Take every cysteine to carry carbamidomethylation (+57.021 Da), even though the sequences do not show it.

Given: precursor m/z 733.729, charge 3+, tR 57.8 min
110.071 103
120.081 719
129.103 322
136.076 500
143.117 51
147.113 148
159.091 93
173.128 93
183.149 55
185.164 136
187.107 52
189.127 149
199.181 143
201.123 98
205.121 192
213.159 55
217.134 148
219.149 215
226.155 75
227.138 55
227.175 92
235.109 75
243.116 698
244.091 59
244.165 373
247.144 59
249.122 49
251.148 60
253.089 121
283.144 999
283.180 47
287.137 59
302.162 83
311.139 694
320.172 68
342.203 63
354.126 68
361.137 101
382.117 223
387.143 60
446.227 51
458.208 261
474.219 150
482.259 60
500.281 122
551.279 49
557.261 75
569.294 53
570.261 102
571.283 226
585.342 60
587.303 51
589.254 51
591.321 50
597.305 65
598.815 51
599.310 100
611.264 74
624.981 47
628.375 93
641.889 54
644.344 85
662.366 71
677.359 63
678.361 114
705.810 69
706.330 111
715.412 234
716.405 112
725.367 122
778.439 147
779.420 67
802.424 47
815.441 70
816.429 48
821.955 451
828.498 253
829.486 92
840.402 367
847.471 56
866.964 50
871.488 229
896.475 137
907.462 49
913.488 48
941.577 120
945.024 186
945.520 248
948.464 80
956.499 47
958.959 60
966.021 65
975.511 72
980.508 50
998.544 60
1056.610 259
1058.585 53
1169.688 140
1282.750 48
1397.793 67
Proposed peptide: FYFVSSADLLDILSKGAQPK [99%]
Calculated monoisotopic mass: 2198.1623 Da | Matched intensity: 55% | Cleavages seen: 15 of 19 | Precursor neutral mass: 2198.165 Da
Fragment matches:
120.081 imm. F
129.103 y1-H2O
136.076 imm. Y
147.113 y1
173.128 internal-LS-CO
187.107 internal-VS
199.181 internal-LL-CO
201.123 internal-LS
219.149 internal-FV-CO
226.155 y2-H2O
227.138 y2-NH3
227.175 internal-LL
244.165 y2
247.144 internal-FV
283.144 a2
311.139 b2
342.203 internal-DLL
361.137 internal-SSAD
458.208 b3
500.281 y5
585.342 y11^2+
628.375 y6
641.889 y12^2+
715.412 y7
778.439 y15^2+
821.955 y16^2+
828.498 y8
871.488 y17^2+
941.577 y9
945.024 y18^2+
945.520 y18^2+ isotope
1056.610 y10
1169.688 y11
1397.793 y13

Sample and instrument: Sample conditions: run type: standard. Fragmentation was done with HCD. Source: synthetic peptides.